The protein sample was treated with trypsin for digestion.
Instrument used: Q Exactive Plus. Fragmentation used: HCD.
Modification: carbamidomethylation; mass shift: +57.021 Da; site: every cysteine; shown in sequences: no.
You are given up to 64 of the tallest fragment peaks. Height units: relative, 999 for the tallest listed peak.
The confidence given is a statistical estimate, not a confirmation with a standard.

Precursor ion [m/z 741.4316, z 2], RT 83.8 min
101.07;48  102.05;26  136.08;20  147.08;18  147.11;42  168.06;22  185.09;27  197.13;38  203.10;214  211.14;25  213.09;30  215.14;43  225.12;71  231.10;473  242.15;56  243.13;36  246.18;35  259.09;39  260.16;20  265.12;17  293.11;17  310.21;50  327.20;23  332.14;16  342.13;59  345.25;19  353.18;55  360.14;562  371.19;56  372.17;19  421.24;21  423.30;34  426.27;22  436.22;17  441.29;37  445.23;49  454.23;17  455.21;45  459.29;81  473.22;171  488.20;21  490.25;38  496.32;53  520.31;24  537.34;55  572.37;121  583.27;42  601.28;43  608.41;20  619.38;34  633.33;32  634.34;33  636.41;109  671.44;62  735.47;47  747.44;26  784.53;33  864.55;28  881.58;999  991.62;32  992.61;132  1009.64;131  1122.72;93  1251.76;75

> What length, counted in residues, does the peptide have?
Length: 13 residues.

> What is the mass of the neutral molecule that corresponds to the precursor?
1480.849 Da, obtained as 2 × (m/z − 1.00728).

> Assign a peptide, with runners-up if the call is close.
TEELQPLVLNVVK
Assignment confidence: 0.99

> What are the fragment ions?
147.11 y1 +K, 246.18 y2 +V, 345.25 y3 +V, 459.29 y4 +N, 572.37 y5 +L, 671.44 y6 +V, 784.53 y7 +L, 881.58 y8 +P, 441.29 y8++, 1009.64 y9 +Q, 1122.72 y10 +L, 1251.76 y11 +E, 231.10 b2 +TE, 360.14 b3 +E, 473.22 b4 +L, 601.28 b5 +Q, 864.55 y8-NH3, 992.61 y9-NH3, 213.09 b2-H2O, 342.13 b3-H2O, 455.21 b4-H2O, 583.27 b5-H2O, 203.10 a2, 332.14 a3, 445.23 a4, 211.14 int(PL), 215.14 int(EL-CO), 225.12 int(EL-H2O), 242.15 int(LQ), 243.13 int(EL), 259.09 int(EE), 310.21 int(PLV), 327.20 int(VLN), 353.18 int(ELQ-H2O), 371.19 int(ELQ), 372.17 int(EEL), 423.30 int(PLVL), 426.27 int(VLNV), 537.34 int(PLVLN), 636.41 int(PLVLNV), 101.07 immonium Q, 102.05 immonium E